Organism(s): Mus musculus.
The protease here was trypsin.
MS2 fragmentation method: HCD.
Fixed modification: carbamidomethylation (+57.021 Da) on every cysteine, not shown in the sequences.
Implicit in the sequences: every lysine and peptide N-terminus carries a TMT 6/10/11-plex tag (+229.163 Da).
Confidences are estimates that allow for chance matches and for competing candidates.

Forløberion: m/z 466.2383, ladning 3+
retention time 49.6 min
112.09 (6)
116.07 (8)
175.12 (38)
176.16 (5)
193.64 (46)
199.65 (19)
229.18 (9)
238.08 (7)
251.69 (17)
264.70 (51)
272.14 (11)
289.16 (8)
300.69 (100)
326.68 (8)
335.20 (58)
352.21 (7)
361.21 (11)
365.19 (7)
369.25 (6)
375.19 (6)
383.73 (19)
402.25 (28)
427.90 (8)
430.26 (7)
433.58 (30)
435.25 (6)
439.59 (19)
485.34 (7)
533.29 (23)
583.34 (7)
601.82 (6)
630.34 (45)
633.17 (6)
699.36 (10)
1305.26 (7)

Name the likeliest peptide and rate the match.
RVDS(+79.97)PMLNR
Match probability: 99%
Close rivals: n/a

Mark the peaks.
300.69 b3^2 | 335.20 b4-H3PO4^2 | 193.64 b1^2 | 630.34 y5 | 175.12 y1 | 433.58 p-H3PO4^3 | 402.25 y3 | 533.29 y4 | 383.73 b5-H3PO4^2 | 272.14 y2-NH3 | 699.36 y6-H3PO4 | 289.16 y2 | 485.34 b2 | 583.34 b3-NH3 | 112.09 imm(R-NH3)

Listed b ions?
b1, b2 and b3.

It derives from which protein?
Serine/threonine-protein kinase BRSK2 (Brsk2, Q69Z98), residues 365 to 373.

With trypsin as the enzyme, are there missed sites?
1 skipped, after R1.